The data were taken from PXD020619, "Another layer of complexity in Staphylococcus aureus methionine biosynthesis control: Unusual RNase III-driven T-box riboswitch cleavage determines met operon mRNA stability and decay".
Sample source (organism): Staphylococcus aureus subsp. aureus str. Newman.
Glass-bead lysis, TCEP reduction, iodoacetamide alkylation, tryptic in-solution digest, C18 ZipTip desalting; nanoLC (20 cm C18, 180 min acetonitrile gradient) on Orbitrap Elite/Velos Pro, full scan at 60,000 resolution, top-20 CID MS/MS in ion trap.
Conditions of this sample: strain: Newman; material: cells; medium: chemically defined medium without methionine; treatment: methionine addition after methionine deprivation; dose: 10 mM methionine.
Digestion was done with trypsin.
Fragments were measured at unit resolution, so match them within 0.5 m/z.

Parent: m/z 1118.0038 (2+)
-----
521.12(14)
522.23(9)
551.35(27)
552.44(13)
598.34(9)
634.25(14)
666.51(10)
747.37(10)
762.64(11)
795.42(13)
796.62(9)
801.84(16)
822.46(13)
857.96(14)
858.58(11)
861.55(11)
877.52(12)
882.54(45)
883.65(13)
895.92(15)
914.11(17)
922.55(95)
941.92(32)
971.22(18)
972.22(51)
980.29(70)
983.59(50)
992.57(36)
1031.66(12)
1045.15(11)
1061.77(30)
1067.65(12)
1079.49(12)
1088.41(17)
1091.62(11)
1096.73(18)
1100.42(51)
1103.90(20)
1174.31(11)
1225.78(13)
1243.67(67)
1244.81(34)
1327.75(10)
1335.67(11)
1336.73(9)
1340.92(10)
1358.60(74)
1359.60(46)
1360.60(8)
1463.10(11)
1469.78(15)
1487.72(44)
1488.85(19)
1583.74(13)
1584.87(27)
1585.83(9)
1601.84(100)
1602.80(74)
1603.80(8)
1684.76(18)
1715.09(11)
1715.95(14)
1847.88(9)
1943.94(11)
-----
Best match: LYDEINEDEMTSEDYLKK
Chance of being right: 0.99
Other candidates: none close
Mods: none
Elemental formula: C96H147N21O38S
Theoretical neutral mass: 2233.9937 Da
Protein's organism: Staphylococcus aureus
Measured neutral mass: 2233.993 Da
Residues the ladder does not order: E9-M10, L16-K17
Peaks accounted for: 551.35 [y4]; 552.44 [y4 13C]; 634.25 [b5]; 666.51 [y5]; 795.42 [y6]; 857.96 [y14++]; 877.52 [b7]; 882.54 [y7]; 883.65 [y7 13C]; 922.55 [y15++]; 980.29 [y16++]; 983.59 [y8]; 992.57 [b8]; 1045.15 [b17++]; 1061.77 [y17++]; 1243.67 [y10]; 1244.81 [y10 13C]; 1335.67 [b11-H2O]; 1336.73 [b11-H2O 13C]; 1358.60 [y11]; 1359.60 [y11 13C]; 1469.78 [y12-H2O]; 1487.72 [y12]; 1488.85 [y12 13C]; 1583.74 [y13-H2O]; 1601.84 [y13]; 1602.80 [y13 13C]; 1684.76 [b14]; 1847.88 [b15]; 1943.94 [b16-NH3]